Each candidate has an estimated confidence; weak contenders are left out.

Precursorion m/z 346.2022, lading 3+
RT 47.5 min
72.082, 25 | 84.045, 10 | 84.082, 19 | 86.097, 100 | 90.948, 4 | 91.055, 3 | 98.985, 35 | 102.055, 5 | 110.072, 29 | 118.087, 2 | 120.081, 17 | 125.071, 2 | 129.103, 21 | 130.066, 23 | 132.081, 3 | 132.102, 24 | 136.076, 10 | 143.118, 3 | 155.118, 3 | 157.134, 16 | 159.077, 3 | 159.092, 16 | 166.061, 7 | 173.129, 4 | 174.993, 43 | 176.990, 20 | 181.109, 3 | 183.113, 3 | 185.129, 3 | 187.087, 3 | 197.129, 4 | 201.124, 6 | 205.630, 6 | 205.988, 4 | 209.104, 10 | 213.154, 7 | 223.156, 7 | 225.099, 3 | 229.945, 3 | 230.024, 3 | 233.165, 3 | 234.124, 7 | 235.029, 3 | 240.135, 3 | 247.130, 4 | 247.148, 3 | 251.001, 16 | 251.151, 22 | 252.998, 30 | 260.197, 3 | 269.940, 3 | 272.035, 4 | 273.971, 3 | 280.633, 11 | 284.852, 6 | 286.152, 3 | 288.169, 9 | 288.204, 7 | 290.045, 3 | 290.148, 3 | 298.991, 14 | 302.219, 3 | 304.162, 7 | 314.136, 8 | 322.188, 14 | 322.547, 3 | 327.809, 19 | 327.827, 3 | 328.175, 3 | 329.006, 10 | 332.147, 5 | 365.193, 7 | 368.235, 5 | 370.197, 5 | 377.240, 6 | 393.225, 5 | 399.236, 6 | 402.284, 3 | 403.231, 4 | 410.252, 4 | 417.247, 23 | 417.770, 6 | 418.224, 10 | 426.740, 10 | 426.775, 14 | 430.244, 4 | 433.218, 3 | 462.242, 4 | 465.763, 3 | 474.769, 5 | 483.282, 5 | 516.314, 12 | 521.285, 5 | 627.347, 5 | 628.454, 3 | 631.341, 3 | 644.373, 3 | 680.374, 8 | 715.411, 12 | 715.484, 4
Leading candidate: ALHAQVERL, secure, 99%
Modified residues: none; Precursor error: +2.2 ppm; Share of listed intensity explained: 36%; Bonds covered: 8 of 8; Observed mass: 1035.585 Da; Order not shown by the fragments: none
Peak identities: imm. V 72.08, imm. E-H2O 84.05, imm. L/I 86.10, imm. E 102.06, imm. H 110.07, y1 132.10, a2 157.13, b2 185.13, y2 288.20, b3 322.19, b4 393.23, y3-H2O 399.24, y3 417.25, y7-NH3 2+ 418.22, y7 2+ 426.74, y8-NH3 2+ 474.77, y8 2+ 483.28, y4 516.31, b5 521.29, y5-NH3 627.35, y5 644.37, y6 715.41

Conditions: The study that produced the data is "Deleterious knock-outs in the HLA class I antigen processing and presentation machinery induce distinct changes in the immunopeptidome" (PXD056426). The sample is from Homo sapiens. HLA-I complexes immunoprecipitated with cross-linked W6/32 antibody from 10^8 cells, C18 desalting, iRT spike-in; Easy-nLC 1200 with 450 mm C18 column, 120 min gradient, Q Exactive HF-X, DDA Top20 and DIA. The peptides were analyzed without enzymatic digestion. Fragmentation technique: HCD.